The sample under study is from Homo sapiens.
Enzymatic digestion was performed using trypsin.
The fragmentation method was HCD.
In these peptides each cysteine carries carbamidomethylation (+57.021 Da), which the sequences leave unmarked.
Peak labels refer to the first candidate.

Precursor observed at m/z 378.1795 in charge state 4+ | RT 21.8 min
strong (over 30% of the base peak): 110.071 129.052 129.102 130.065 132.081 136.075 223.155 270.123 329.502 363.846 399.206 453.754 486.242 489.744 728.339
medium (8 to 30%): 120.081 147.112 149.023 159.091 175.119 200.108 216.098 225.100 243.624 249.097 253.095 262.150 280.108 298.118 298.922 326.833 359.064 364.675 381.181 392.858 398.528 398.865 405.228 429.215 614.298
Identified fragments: 486.242 [y4]; 110.071 [Imm-H]; 728.339 [y7]; 399.206 [y3]; 489.744 [y9^2]; 326.833 [y9^3]; 262.150 [y2]; 243.624 [y4^2]; 614.298 [y6]; 175.119 [y1]; 398.865 [y11^3 13C]; 298.118 [b2-18]; 398.528 [y11^3]; 159.091 [Imm-W]; 364.675 [y7^2]; 200.108 [y3^2]; 216.098 [internal SQ]; 225.100 [internal SH]
Rank 1: EWSQHINGASHSR selected as M+1 90%
Chemical formula: C63H93N23O21 | Theoretical neutral mass: 1507.6916 Da | Intensity explained: 45% | Bond coverage: 8 of 12 | Protein match: Matrin-3 (MATR3, P43243) | Organism: Homo sapiens | Order not fixed by the main ion series: E1-W2, S3-Q4, H5-I6, G8-A9